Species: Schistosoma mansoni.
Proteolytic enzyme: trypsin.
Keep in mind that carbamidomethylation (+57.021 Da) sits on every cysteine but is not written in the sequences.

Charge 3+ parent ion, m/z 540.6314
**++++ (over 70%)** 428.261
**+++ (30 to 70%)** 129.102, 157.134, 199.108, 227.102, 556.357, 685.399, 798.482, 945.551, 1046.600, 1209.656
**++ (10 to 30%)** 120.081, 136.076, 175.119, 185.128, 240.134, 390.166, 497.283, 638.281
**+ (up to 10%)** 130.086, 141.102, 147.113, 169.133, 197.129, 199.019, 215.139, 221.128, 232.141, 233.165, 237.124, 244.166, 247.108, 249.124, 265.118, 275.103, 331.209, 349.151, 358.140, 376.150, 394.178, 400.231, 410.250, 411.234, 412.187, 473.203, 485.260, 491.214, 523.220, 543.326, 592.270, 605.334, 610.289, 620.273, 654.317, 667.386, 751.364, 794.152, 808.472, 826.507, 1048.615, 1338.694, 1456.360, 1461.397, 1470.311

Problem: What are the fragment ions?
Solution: y1 (175.119); y2 (232.141); y3 (331.209); y4 (428.261); y5 (556.357); y6 (685.399); y7 (798.482); y8 (945.551); y9 (1046.600); y10 (1209.656); y10^2 (605.334); y11 (1338.694); b2 (185.128); y4-H2O (410.250); y4-NH3 (411.234); y6-H2O (667.386); a2 (157.134); int PV-CO (169.133); int PV (197.129); int PE-CO (199.108); int TF-CO (221.128); int PE (227.102); int YT-CO (237.124); int YT-H2O (247.108); int TF (249.124); int YT (265.118); int PEY (390.166); int YTF-H2O (394.178); int YTF (412.187); int PEYT (491.214); int PEYTF (638.281); int PEYTFI (751.364); imm. F (120.081); imm. Y (136.076)

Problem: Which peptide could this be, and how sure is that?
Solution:
1) IAPEYTFIEKPVGR (confidence 99%)

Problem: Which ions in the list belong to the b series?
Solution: b2.